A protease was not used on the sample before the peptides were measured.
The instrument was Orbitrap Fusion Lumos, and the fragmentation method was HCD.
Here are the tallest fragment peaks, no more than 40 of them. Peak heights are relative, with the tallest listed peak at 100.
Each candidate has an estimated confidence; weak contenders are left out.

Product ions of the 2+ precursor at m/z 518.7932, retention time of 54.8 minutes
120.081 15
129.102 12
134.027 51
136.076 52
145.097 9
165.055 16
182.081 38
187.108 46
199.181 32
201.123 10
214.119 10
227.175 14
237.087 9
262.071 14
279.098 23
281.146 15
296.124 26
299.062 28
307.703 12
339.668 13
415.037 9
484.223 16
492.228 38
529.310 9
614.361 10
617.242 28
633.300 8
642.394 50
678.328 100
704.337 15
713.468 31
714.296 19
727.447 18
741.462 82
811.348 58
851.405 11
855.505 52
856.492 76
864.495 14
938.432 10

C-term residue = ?
Y = tyrosine.

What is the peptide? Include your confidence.
ATSRLLVNY (99%)

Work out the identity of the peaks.
136.076  immonium Y
145.097  a2
182.081  y1
279.098  y2-NH3
296.124  y2
529.310  b5
642.394  b6
713.468  a7
741.462  b7
855.505  b8
864.495  y7

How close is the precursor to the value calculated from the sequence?
Error +0.5 ppm vs. calculated m/z 518.7929.

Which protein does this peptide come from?
Galactocerebrosidase (GALC, P54803), residues 66 to 74.

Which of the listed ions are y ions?
y1, y2 and y7.

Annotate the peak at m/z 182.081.
Peak m/z 182.081 -> y1: the last residue (Y), charge 1+.